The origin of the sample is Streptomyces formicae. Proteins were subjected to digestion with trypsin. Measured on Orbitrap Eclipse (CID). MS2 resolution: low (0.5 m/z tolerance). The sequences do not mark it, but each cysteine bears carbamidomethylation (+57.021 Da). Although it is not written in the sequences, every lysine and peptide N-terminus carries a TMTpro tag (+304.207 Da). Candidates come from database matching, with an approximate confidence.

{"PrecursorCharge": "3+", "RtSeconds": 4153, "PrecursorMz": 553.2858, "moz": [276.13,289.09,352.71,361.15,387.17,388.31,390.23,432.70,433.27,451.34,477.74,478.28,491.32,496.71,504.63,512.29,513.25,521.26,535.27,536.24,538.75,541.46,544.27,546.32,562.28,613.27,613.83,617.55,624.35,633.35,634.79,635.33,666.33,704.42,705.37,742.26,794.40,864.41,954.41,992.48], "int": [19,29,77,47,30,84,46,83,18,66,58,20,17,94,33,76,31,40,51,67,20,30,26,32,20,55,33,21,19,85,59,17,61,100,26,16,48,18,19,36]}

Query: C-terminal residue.
Arginine, symbol R.

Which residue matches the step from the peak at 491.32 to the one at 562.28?
Between the peaks lies a gap of 70.96, matching alanine (A), for which the residue mass is 71.04.

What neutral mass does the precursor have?
1656.836 Da, obtained as 3 × (m/z − 1.00728).

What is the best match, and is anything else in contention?
WAAACQLYNTR
Reliability: 0.99

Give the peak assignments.
276.13 -> y2, 390.23 -> y3, 432.70 -> b5²⁺, 477.74 -> y7²⁺, 491.32 -> b1, 496.71 -> b6²⁺, 544.27 -> b2-H2O or b7-H2O²⁺, 562.28 -> b2, 633.35 -> b3, 634.79 -> b8²⁺, 666.33 -> y5, 704.42 -> b4, 705.37 -> b4 isotope, 742.26 -> b10²⁺, 794.40 -> y6, 864.41 -> b5, 954.41 -> y7, 992.48 -> b6

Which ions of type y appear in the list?
y2, y3, y5, y6 and y7.

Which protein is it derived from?
FAD-linked oxidoreductase family (KY5_3818, A0A291QBF2), residues 80 to 90.

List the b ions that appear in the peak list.
b1, b2, b3, b4, b5, b6, b8 and b10.

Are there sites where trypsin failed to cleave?
The peptide contains none.